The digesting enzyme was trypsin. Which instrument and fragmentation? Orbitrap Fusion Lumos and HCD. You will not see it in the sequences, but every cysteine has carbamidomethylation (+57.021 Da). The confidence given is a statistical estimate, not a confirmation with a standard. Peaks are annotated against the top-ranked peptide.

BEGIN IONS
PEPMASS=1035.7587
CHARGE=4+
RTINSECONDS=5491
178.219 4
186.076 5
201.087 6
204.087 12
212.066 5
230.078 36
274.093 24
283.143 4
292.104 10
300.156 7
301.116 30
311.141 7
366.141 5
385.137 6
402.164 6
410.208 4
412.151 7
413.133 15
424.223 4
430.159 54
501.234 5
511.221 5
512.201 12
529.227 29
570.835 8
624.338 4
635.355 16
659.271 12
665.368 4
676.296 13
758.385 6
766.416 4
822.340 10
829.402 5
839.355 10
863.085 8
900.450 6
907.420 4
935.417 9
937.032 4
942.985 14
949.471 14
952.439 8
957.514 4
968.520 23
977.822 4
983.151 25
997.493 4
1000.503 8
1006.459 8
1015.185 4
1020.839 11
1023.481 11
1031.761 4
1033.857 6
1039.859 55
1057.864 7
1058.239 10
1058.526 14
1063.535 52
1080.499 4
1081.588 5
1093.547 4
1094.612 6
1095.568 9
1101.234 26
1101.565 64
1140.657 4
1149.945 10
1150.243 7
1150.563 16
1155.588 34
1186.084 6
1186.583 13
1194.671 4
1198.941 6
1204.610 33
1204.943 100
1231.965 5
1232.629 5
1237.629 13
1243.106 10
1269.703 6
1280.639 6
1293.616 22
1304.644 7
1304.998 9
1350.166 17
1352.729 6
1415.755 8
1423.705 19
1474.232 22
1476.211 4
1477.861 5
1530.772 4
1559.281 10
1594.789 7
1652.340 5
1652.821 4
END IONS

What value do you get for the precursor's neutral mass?
Taking the proton mass 1.00728 off the m/z and then multiplying by 4 gives 4139.006 Da.

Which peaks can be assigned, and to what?
1140.657 [y9] | 570.835 [y9²⁺] | 1269.703 [y10 +E] | 635.355 [y10²⁺] | 942.985 [y15²⁺] | 1000.503 [y16²⁺ +D] | 1093.547 [y18²⁺ +AD] | 1150.563 [y19²⁺ +N] | 1186.084 [y20²⁺ +A] | 1243.106 [y21²⁺ +N] | 1293.616 [y22²⁺ +T] | 1350.166 [y23²⁺ +L] | 900.450 [y23³⁺] | 1423.705 [y24²⁺ +F] | 949.471 [y24³⁺] | 1474.232 [y25²⁺ +T] | 983.151 [y25³⁺] | 1530.772 [y26²⁺ +L] | 1020.839 [y26³⁺] | 1559.281 [y27²⁺ +G] | 1039.859 [y27³⁺] | 1594.789 [y28²⁺ +A] | 1063.535 [y28³⁺] | 1101.234 [y29³⁺ +L] | 1155.588 [y30³⁺ +Y] | 1204.610 [y31³⁺ +F] | 1237.629 [y32³⁺ +V] | 1280.639 [y33³⁺ +E] | 230.078 [b2 +DN] | 301.116 [b3 +A] | 430.159 [b4 +E] | 529.227 [b5 +V] | 676.296 [b6 +F] | 839.355 [b7 +Y] | 952.439 [b8 +L] | 1023.481 [b9 +A] | 1080.499 [b10 +G] | 212.066 [b2-H2O] | 412.151 [b4-H2O] | 413.133 [b4-NH3] | 511.221 [b5-H2O] | 512.201 [b5-NH3] | 659.271 [b6-NH3] | 822.340 [b7-NH3] | 935.417 [b8-NH3] | 1006.459 [b9-NH3] | 402.164 [a4] | 501.234 [a5] | 201.087 [internal AE] | 283.143 [internal FY-CO] | 300.156 [internal AEV] | 311.141 [internal FY] | 410.208 [internal VFY] | 424.223 [internal FYL] | 1101.565 [y29³⁺ isotope] | 1186.583 [y20²⁺ isotope] | 1204.943 [y31³⁺ isotope]

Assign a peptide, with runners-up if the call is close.
1) DNAEVFYLAGLTFLTNANADDTRENDEPCKEILRPK: 0.99

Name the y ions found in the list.
y9, y10, y15, y16, y18, y19, y20, y21, y22, y23, y24, y25, y26, y27, y28, y29, y30, y31, y32 and y33.

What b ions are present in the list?
b2, b3, b4, b5, b6, b7, b8, b9 and b10.

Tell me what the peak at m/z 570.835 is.
For m/z 570.835, the assignment is y9²⁺: the last 9 residues (PCKEILRPK), charge 2+.

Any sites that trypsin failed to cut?
The sequence shows 2: after R23 and K30.